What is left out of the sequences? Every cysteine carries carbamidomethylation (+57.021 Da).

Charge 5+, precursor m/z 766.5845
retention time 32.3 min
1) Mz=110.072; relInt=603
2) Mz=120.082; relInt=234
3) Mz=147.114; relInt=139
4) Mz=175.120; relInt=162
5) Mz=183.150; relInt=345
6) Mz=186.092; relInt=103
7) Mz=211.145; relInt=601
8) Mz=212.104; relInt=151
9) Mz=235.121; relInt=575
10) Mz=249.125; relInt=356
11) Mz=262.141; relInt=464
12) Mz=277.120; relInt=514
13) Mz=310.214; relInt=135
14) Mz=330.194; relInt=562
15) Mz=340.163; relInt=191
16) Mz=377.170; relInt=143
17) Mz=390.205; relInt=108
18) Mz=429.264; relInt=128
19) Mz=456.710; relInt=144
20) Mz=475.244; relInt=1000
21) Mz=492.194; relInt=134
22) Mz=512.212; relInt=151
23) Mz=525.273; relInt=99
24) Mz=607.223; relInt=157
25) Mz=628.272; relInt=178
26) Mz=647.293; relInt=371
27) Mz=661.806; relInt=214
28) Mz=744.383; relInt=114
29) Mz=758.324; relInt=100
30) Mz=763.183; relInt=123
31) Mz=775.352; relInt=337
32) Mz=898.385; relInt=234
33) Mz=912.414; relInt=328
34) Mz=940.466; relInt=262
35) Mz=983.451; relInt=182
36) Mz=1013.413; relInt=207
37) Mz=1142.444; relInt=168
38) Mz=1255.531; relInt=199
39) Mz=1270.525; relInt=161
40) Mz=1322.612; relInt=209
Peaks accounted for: 110.07 is imm. H, 120.08 is imm. F, 175.12 is y1+, 183.15 is int(PL-CO), 211.15 is int(PL), 212.10 is int(PN), 235.12 is b2+, 310.21 is int(PLV), 330.19 is b3-H2O+, 340.16 is int(PNQ), 429.26 is b4-H2O+, 456.71 is y7++, 475.24 is y3+, 512.21 is int(PNQGD), 647.29 is y5+, 661.81 is y11++, 758.32 is y6-NH3+, 763.18 is precursor-NH3^5, 775.35 is y6+, 912.41 is y7+, 940.47 is b9-H2O+, 983.45 is y8+, 1322.61 is y11+
Candidate: HPLVPNQGDHSAHLPRPQQHFLPNQAHQGDHYR
Match probability: 90%
PTMs: none | Formula: C168H246N58O47 | Theoretical neutral mass: 3827.8642 Da | Error: +5.7 ppm | Bond coverage: 8 of 32 | Source protein: Angiomotin (AMOT, Q4VCS5) | Protein positions: 336-368 | Organism: Homo sapiens | Observed mass: 3827.886 Da | Residues the ladder does not order: H1-P2, L3-L22, P23-Q25, G29-D30, H31-Y32

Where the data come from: The material is from Homo sapiens. The proteins had been digested by trypsin. The fragmentation method was HCD.